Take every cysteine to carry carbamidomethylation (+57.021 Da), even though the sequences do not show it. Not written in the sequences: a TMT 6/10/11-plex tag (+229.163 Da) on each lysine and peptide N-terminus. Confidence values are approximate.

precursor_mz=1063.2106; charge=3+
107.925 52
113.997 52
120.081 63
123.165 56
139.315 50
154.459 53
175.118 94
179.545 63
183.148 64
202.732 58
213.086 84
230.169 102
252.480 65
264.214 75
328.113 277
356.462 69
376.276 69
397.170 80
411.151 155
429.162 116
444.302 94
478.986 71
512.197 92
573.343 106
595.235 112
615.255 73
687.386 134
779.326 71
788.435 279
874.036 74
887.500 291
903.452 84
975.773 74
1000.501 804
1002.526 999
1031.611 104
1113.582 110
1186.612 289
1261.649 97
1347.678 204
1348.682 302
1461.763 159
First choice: ITENTVDPSPDDTLISFLPLAHMFER, fairly confident
Mods: only the fixed ones
Chemical formula: C140[13C]4H224N33[15N]O45S
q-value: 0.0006
Source protein: Long-chain-fatty-acid--CoA ligase (ACSL1, A0ABI7X0R7)
Organism: Felis catus
Precursor neutral mass: 3186.610 Da
Residues whose order the peaks leave open: I1-T2, P8-S9, P10-I15, S16-F17, L20-E25
Fragment ions:
120.081: Imm-F
175.118: y1+
213.086: DP internal
230.169: intact tag
328.113: PDD internal
397.170: DPSP internal
429.162: PDDT internal
444.302: b2+
512.197: PSPDD internal
573.343: b3+
687.386: b4+
788.435: b5+
887.500: b6+
903.452: y7+
1000.501: y8+
1002.526: b7+
1113.582: y9+
1186.612: b9+
1347.678: y11+
1348.682: y11+ M+1

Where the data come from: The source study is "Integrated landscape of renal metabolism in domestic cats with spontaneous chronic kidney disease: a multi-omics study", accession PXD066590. The biological material was derived from Felis catus. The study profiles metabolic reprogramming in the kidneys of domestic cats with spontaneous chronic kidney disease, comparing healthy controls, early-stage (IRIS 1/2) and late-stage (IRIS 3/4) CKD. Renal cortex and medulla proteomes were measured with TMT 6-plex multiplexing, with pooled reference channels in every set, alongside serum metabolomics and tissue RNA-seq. Sample conditions: material: kidney cortex. The sample was digested using trypsin. Run on Orbitrap Fusion Lumos.